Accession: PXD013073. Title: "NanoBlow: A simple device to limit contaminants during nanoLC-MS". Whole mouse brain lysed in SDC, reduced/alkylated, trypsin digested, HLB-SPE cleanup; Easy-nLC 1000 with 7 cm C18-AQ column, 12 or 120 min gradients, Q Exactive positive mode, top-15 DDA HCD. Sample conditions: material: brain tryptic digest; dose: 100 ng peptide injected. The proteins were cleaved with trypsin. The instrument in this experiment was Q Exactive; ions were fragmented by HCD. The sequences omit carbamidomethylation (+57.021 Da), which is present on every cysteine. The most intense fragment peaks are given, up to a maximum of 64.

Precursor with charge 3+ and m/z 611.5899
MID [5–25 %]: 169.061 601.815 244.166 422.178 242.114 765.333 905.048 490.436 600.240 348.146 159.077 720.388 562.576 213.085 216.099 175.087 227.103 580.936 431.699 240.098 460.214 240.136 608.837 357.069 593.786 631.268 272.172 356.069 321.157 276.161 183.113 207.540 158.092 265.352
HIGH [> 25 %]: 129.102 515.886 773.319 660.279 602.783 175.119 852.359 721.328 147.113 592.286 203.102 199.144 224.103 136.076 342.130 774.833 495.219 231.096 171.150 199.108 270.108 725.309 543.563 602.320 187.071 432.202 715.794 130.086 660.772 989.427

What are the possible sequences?
  EGTPEDSQHMEGICSR (0.99)

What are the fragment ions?
515.89 (y13+++), 773.32 (y13++), 660.28 (y11++), 175.12 (y1), 852.36 (y7), 721.33 (y6), 592.29 (y5), 342.13 (internal PED), 495.22 (y8++), 270.11 (b3-H2O), 187.07 (b2), 715.79 (y12-H2O++), 989.43 (y8), 169.06 (b2-H2O), 422.18 (y3), 159.08 (a2), 158.09 (y1-NH3)